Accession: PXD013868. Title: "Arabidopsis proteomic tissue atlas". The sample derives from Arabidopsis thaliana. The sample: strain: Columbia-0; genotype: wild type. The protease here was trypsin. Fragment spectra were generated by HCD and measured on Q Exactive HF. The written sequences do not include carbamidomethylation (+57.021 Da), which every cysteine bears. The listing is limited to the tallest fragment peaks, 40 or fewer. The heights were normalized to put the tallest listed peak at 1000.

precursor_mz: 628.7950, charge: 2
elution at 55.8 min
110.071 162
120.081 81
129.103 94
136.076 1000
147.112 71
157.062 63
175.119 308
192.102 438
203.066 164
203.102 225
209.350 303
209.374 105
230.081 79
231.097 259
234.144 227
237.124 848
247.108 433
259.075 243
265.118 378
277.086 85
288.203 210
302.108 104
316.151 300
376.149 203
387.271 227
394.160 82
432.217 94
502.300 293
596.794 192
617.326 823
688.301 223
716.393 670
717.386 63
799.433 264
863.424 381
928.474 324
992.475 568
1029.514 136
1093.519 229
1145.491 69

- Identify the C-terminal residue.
  Arginine [R].

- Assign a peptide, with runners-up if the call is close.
  YTEM(ox)VDDVIR (confidence 99%)

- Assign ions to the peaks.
  immonium Y (136.076), y1 (175.119), TE-CO internal (203.102), TE internal (231.097), a2 (237.124), b2-H2O (247.108), EM(ox)-H2O internal (259.075), b2 (265.118), EM(ox) internal (277.086), y2 (288.203), b3-H2O (376.149), y3 (387.271), b3 (394.160), y7 2+ (432.217), y4 (502.300), prec-CH4SO 2+ (596.794), y5 (617.326), y6 (716.393), y7-CH4SO (799.433), y7 (863.424), y8-CH4SO (928.474), y8 (992.475), y9-CH4SO (1029.514), y9 (1093.519)

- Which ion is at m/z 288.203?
  You are looking at y2 at m/z 288.203, which corresponds to the last 2 residues (IR), charge 1+.